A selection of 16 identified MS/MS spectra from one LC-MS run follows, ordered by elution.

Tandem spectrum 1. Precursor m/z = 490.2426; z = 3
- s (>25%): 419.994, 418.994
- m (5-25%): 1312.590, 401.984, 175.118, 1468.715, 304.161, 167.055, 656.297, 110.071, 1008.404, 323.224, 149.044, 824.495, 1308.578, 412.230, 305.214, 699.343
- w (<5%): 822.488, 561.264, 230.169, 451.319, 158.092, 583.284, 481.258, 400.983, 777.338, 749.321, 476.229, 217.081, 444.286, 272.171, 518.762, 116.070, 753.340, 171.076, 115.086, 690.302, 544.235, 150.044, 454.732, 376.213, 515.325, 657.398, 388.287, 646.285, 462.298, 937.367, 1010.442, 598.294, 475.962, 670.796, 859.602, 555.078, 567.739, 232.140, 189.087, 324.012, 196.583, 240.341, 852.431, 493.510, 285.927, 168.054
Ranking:
1. [TMTpro]-RAC[Carbamidomethyl]SEQEER	0.99
Fragment assignments: 175.118 y1; 1468.715 p; 304.161 y2; 1008.404 y8; 305.214 intact tag; 561.264 y4; 158.092 y1-NH3; 583.284 b7++; 777.338 y6; 518.762 b6++; 690.302 y5; 544.235 y4-NH3; 454.732 b5++; 515.325 b2-NH3; 937.367 y7

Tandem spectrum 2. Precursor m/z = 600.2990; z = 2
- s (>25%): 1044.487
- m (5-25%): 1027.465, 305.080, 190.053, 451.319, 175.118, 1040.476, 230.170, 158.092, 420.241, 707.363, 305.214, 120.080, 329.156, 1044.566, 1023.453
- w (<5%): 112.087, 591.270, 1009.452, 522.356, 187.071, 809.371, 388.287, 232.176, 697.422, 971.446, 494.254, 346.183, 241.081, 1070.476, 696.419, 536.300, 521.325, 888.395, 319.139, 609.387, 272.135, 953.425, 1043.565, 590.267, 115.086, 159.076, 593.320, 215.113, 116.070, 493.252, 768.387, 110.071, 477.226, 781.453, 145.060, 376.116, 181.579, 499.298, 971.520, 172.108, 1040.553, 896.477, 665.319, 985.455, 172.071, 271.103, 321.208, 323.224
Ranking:
1. [Acetyl]-M[Oxidation]DAQSSAK[TMTpro]	0.99
Fragment assignments: 305.080 b2; 190.053 b1; 451.319 y1; 305.214 intact tag; 522.356 y2; 241.081 b2-CH4SO; 696.419 y4; 609.387 y3; 376.116 b3

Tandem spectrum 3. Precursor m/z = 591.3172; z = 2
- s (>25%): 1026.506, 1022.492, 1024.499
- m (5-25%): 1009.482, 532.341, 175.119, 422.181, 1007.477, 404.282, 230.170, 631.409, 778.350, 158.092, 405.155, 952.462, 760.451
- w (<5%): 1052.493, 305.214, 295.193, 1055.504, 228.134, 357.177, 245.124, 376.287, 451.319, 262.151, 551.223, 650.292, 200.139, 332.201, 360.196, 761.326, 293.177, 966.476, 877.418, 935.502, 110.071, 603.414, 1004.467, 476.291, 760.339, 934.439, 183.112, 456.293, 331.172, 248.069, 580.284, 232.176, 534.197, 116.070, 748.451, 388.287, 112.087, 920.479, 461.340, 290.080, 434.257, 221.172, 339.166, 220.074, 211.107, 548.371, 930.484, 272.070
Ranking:
1. [TMTpro]-VQVEC[Carbamidomethyl]SR	0.99
Fragment assignments: 532.341 b2; 175.119 y1; 422.181 y3; 404.282 b1; 631.409 b3; 778.350 y6; 158.092 y1-NH3; 405.155 y3-NH3; 760.451 b4; 305.214 intact tag; 357.177 int(QVE); 245.124 y2-NH3; 376.287 a1; 262.151 y2; 551.223 y4; 650.292 y5; 761.326 y6-NH3; 603.414 a3; 760.339 y6-H2O; 534.197 y4-NH3; 112.087 R-NH3 immonium; 920.479 b5; 339.166 int(QVE-H2O)

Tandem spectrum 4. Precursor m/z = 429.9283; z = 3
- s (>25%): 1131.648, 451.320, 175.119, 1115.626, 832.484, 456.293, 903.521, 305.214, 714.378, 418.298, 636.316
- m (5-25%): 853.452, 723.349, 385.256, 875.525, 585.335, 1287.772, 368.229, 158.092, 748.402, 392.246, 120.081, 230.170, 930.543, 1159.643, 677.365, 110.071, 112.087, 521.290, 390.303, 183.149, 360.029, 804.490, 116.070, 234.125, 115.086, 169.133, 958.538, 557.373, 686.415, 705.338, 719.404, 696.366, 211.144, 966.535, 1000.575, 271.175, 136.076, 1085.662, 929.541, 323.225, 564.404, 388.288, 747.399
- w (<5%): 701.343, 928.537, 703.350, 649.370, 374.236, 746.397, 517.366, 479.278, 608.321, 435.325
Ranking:
1. [TMTpro]-LREEAPLR	0.99
Fragment assignments: 175.119 y1; 832.484 b4; 456.293 y4; 903.521 b5; 305.214 intact tag; 714.378 y6; 418.298 b1; 853.452 y7-NH3; 385.256 y3; 875.525 a5; 585.335 y5; 1287.772 p; 368.229 y3-NH3; 158.092 y1-NH3; 112.087 R-NH3 immonium; 390.303 a1; 804.490 a4; 557.373 b2-NH3; 686.415 b3-NH3; 696.366 y6-H2O; 1000.575 b6; 271.175 y2-NH3

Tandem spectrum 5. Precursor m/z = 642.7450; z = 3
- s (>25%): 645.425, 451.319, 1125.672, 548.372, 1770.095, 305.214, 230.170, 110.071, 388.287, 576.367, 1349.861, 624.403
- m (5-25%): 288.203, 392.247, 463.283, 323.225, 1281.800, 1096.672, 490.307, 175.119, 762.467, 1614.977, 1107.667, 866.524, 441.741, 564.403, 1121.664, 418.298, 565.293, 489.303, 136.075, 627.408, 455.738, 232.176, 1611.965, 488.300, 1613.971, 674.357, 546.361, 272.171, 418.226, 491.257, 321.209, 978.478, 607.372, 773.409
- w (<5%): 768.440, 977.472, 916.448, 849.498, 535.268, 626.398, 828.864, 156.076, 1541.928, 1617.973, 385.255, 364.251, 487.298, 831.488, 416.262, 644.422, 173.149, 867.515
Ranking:
1. [TMTpro]-SALVSSK[TMTpro]PPK[TMTpro]	0.99
Fragment assignments: 645.425 y3; 451.319 y1; 548.372 y2; 305.214 intact tag; 576.367 b3; 392.247 b1; 463.283 b2; 1281.800 b7; 762.467 b5; 607.372 int(SSK[TMTpro]); 849.498 b6; 626.398 y6++; 364.251 a1; 831.488 b6-H2O

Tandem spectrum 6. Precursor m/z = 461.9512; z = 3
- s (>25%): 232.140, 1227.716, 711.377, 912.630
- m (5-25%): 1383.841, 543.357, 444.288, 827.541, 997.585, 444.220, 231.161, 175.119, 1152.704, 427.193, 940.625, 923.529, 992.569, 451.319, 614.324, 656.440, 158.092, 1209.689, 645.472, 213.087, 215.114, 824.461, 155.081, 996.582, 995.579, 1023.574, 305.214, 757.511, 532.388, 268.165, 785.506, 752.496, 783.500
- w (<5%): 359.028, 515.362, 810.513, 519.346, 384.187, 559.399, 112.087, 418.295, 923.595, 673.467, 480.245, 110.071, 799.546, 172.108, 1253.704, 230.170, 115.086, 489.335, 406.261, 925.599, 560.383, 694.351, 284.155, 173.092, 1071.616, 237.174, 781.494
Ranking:
1. [TMTpro]-RVIPGLPDGR	0.99
Fragment assignments: 232.140 y2; 711.377 y7; 912.630 a6; 1383.841 p; 543.357 b2-NH3; 827.541 b5; 444.220 y4; 231.161 b1++; 175.119 y1; 1152.704 b8; 427.193 y4-NH3; 940.625 b6; 923.529 y9; 614.324 y6; 656.440 b3-NH3; 158.092 y1-NH3; 645.472 a3; 213.087 int(PD); 215.114 y2-NH3; 824.461 y8; 155.081 int(PG); 305.214 intact tag; 532.388 a2; 268.165 int(IPG); 810.513 b5-NH3; 519.346 b7++; 112.087 R-NH3 immonium; 923.595 b6-NH3; 673.467 b3; 480.245 int(PGLPD); 799.546 a5; 560.383 b2; 694.351 y7-NH3

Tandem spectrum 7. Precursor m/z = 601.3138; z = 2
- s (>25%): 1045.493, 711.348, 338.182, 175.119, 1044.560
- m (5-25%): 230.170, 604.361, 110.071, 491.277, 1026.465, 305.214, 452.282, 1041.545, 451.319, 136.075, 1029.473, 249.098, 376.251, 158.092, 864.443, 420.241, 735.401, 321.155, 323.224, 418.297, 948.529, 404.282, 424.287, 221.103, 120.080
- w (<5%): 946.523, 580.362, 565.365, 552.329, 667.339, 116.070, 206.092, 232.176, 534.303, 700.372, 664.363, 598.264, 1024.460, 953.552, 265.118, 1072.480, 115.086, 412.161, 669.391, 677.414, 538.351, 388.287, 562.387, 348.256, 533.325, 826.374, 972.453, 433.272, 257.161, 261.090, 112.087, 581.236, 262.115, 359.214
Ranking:
1. [TMTpro]-ADLMEYR	0.99
Fragment assignments: 711.348 y5; 338.182 y2; 175.119 y1; 604.361 b3; 491.277 b2; 305.214 intact tag; 136.075 Y immonium; 376.251 b1; 158.092 y1-NH3; 864.443 b5; 735.401 b4; 321.155 y2-NH3; 598.264 y4; 348.256 a1; 826.374 y6; 112.087 R-NH3 immonium; 581.236 y4-NH3

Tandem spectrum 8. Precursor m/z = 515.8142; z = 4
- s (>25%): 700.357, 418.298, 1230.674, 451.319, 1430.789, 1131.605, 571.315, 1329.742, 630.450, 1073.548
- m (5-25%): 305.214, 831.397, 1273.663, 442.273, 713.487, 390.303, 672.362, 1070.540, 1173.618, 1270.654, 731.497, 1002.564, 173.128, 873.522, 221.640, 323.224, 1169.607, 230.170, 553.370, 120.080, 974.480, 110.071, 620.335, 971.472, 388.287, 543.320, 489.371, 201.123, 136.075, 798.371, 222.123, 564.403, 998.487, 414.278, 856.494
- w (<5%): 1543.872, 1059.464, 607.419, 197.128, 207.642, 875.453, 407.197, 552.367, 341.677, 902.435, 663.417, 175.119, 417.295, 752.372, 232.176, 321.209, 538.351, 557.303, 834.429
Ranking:
1. [TMTpro]-IVITVVEEHERK[TMTpro]	0.99
Fragment assignments: 418.298 b1; 1230.674 y7; 451.319 y1; 1430.789 y9; 1131.605 y6; 1329.742 y8; 630.450 b3; 305.214 intact tag; 713.487 b4-H2O; 390.303 a1; 731.497 b4; 1002.564 y5; 173.128 int(TV-CO); 873.522 y4; 110.071 H immonium; 489.371 a2; 201.123 int(TV); 856.494 y4-NH3; 1543.872 y10; 607.419 y2; 557.303 y6-H2O++

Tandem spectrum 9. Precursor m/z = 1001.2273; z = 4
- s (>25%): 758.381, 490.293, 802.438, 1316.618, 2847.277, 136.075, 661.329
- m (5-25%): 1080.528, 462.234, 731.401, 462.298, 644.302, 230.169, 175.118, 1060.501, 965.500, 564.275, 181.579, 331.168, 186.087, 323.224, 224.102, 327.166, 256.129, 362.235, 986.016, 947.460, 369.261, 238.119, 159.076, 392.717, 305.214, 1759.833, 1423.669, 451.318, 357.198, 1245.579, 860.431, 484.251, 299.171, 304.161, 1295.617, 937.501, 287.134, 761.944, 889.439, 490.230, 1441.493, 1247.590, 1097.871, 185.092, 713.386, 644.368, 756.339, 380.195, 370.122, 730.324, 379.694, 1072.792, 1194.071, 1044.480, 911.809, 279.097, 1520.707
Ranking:
1. [TMTpro]-GQPGSAYDGTGQPSAAYLSMSQGAVANANSTPPPYER	0.99
Fragment assignments: 758.381 y6; 490.293 b2; 802.438 b6; 1316.618 y12; 136.075 Y immonium; 661.329 y5; 1080.528 b8; 731.401 b5; 462.298 a2; 644.302 y5-NH3; 175.118 y1; 1060.501 y9; 965.500 b7; 564.275 y4; 331.168 y5++; 186.087 int(GQ); 327.166 int(PSAA); 256.129 int(PSA); 362.235 b1; 238.119 int(PSA-H2O); 159.076 int(SA); 305.214 intact tag; 1423.669 b12; 1245.579 y11; 299.171 int(GAVA); 304.161 y2; 1295.617 b11; 937.501 a7; 287.134 y2-NH3; 490.230 int(PSAAY); 185.092 int(PS); 713.386 b5-H2O; 644.368 b4; 379.694 y6++; 279.097 int(YD)

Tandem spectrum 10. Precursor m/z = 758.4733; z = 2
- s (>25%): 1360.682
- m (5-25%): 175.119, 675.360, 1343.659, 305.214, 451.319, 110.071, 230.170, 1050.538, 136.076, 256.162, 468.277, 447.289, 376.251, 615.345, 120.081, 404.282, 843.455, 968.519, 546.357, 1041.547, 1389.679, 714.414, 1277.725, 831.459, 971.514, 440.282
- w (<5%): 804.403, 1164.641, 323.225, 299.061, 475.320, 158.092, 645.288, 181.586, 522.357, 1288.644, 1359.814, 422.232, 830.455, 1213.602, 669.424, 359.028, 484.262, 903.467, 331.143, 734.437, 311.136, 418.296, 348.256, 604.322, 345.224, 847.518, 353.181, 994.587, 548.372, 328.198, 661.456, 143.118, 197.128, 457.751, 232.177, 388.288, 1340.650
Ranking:
1. [TMTpro]-AAVTSLFAK[TMTpro]	0.90
Fragment assignments: 305.214 intact tag; 451.319 y1; 447.289 b2; 376.251 b1; 120.081 F immonium; 546.357 b3; 522.357 y2; 669.424 y3; 734.437 b5; 348.256 a1; 847.518 b6; 994.587 b7
Further peaks fit a co-eluting peptide: [TMTpro]-YFVEAGAMAVR [z=2] - 175.119 y1; 345.224 y3; 604.322 y6; 615.345 b2; 675.360 y7; 714.414 b3; 804.403 y8; 843.455 b4; 903.467 y9; 971.514 b6; 1050.538 y10

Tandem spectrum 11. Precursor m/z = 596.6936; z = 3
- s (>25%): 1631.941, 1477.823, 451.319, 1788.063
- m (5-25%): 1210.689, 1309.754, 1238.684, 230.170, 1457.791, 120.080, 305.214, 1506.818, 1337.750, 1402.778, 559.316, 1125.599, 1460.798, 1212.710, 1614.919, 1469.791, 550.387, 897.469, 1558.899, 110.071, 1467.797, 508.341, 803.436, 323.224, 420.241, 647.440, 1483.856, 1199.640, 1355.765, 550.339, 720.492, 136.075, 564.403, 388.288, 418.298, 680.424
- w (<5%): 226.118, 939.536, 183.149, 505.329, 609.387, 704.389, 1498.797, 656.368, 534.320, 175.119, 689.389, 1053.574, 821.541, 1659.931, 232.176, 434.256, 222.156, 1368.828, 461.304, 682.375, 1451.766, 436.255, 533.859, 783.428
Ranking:
1. [TMTpro]-DRPFFTGLVK[TMTpro]	0.99
Fragment assignments: 451.319 y1; 1788.063 p; 1210.689 a8; 1309.754 a9; 1238.684 b8; 120.080 F immonium; 305.214 intact tag; 1337.750 b9; 559.316 b2-NH3; 1125.599 b7; 550.387 y2; 803.436 b4-NH3; 420.241 b1; 720.492 y4; 656.368 b3-NH3; 821.541 y5; 1368.828 y9

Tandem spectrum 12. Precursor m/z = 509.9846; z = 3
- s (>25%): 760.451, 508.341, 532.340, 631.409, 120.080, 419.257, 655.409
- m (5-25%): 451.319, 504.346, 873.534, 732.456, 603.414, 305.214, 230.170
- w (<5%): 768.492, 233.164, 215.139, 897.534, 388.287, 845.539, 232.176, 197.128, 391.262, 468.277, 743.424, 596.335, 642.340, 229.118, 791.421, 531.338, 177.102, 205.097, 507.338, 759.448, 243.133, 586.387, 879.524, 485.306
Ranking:
1. [TMTpro]-NLVELFGK[TMTpro]	0.99
Fragment assignments: 760.451 b4; 508.341 y2; 532.340 b2; 631.409 b3; 120.080 F immonium; 419.257 b1; 655.409 y3; 451.319 y1; 504.346 a2; 873.534 b5; 732.456 a4; 603.414 a3; 305.214 intact tag; 768.492 y4; 215.139 int(EL-CO); 897.534 y5; 845.539 a5; 391.262 a1; 743.424 b4-NH3; 229.118 int(VE); 177.102 int(FG-CO); 205.097 int(FG); 243.133 int(EL); 879.524 y5-H2O

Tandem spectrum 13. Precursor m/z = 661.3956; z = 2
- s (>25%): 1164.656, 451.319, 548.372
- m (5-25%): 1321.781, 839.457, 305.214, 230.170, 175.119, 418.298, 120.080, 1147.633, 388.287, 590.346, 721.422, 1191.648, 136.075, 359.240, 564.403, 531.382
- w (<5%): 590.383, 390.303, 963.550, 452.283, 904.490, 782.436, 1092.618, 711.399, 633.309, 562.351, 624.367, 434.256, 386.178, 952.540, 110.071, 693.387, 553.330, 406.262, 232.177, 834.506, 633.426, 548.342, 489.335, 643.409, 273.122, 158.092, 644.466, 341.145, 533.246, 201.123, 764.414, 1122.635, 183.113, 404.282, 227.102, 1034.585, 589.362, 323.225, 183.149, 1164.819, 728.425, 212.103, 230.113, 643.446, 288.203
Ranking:
1. [TMTpro]-LATMLEALR	0.90
Fragment assignments: 1321.781 p; 305.214 intact tag; 175.119 y1; 418.298 b1; 721.422 b4; 359.240 y3; 590.383 b3; 390.303 a1; 963.550 b6; 904.490 y8; 834.506 b5; 489.335 b2; 158.092 y1-NH3; 1034.585 b7; 288.203 y2

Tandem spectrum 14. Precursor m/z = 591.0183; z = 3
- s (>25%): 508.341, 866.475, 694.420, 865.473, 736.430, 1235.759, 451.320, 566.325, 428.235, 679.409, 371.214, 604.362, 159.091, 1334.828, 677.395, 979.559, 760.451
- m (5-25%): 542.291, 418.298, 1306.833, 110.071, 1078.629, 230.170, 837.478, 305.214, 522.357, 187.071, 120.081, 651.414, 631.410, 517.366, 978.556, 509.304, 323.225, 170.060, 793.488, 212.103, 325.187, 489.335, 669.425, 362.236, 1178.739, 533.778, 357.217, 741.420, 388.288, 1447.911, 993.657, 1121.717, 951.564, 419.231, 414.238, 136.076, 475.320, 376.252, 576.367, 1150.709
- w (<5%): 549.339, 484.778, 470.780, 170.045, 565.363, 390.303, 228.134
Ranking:
1. [TMTpro]-GFGIGELVWGK[TMTpro]	0.99
Fragment assignments: 508.341 y2; 694.420 y3; 865.473 b6; 736.430 b5; 451.320 y1; 566.325 b3; 679.409 b4; 159.091 W immonium; 677.395 y3-NH3; 837.478 a6; 305.214 intact tag; 187.071 int(GE); 120.081 F immonium; 651.414 a4; 978.556 b7; 509.304 b2; 793.488 y4; 362.236 b1; 228.134 int(GIG)

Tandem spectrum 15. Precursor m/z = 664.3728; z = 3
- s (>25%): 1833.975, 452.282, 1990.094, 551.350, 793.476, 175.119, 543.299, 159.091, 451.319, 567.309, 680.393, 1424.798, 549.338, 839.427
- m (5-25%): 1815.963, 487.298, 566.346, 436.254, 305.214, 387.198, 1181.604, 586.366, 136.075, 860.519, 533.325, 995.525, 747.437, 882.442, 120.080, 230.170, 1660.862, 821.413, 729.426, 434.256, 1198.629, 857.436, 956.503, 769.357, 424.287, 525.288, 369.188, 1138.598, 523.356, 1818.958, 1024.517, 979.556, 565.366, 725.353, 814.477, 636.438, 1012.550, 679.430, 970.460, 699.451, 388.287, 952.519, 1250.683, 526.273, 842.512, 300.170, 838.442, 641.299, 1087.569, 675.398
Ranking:
1. [TMTpro]-FDLLWLIQDRPDR	0.99
Fragment assignments: 452.282 b1; 793.476 b4; 175.119 y1; 543.299 y4; 159.091 W immonium; 567.309 b2; 680.393 b3; 1424.798 y11; 305.214 intact tag; 387.198 y3; 1181.604 y9-NH3; 995.525 y8-NH3; 882.442 y7-NH3; 120.080 F immonium; 1198.629 y9; 769.357 y6-NH3; 424.287 a1; 525.288 y4-H2O; 369.188 y3-H2O; 979.556 b5; 1012.550 y8; 526.273 y4-NH3; 300.170 int(LW); 641.299 y5-NH3

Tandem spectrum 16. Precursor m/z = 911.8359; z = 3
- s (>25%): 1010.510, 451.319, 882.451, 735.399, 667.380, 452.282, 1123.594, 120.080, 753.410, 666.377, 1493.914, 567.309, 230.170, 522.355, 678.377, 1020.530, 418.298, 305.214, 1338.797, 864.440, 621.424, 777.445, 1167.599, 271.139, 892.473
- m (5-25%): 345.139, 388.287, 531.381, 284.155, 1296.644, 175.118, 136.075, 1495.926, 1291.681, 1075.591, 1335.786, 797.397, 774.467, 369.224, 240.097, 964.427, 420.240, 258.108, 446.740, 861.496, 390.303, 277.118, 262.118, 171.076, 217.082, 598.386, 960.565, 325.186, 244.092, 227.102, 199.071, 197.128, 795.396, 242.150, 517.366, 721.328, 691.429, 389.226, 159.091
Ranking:
1. [TMTpro]-FPEVDQFEIIESFNIVAK[TMTpro]	0.99
Fragment assignments: 451.319 y1; 452.282 b1; 120.080 F immonium; 522.355 y2; 678.377 b3; 1020.530 b6; 305.214 intact tag; 621.424 y3; 777.445 b4; 1167.599 b7; 892.473 b5; 1296.644 b8

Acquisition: Species sampled: Mus musculus. Sample conditions: material: chondrocytes; extract: total protein (unenriched); fraction: 09. The digest was prepared with trypsin. Run on Orbitrap Fusion Lumos.